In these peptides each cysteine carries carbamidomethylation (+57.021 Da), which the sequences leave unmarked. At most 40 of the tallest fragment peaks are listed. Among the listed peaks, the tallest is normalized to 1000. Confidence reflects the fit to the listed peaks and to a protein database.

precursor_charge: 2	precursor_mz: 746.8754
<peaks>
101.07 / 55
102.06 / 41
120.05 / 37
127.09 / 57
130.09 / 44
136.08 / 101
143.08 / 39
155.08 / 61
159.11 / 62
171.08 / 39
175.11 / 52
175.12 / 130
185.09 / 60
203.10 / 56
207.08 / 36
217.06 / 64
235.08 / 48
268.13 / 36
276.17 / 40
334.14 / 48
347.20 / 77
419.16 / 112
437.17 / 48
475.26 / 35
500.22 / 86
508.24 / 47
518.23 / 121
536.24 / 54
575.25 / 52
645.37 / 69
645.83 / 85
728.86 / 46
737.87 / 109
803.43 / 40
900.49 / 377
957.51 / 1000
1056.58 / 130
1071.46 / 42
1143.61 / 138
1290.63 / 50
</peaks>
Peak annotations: 101.07 is immonium Q | 127.09 is internal-GP-CO | 155.08 is internal-GP | 175.11 is a2 | 175.12 is y1 | 185.09 is b2-H2O | 203.10 is b2 | 207.08 is internal-M(ox)S-CO | 217.06 is internal-M(ox)S-H2O | 235.08 is internal-M(ox)S | 276.17 is y2 | 334.14 is internal-M(ox)SV | 347.20 is y3 | 419.16 is b4-H2O | 437.17 is b4 | 475.26 is y4 | 508.24 is a5 | 518.23 is b5-H2O | 536.24 is b5 | 575.25 is b6-H2O | 645.37 is y6 | 645.83 is y13^2 | 737.87 is parent-H2O^2 | 803.43 is y8 | 900.49 is y9 | 957.51 is y10 | 1056.58 is y11 | 1143.61 is y12
Call: TTM(ox)SVGPGTGLQATR
Chance of being right: 0.99
Modified residues: oxidation on M3
Theoretical neutral mass: 1491.7351 Da
Precursor mass error: +0.7 ppm
Matched intensity: 84%
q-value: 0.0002
Measured neutral mass: 1491.736 Da

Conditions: Sample origin: Brugia malayi. Conditions of this sample: material: whole worms; time: adult male; treatment: PNGase F deglycosylation in 18O water; extract: total tryptic peptides (no enrichment). The proteins underwent trypsin digestion. Note that the instrument was Q Exactive.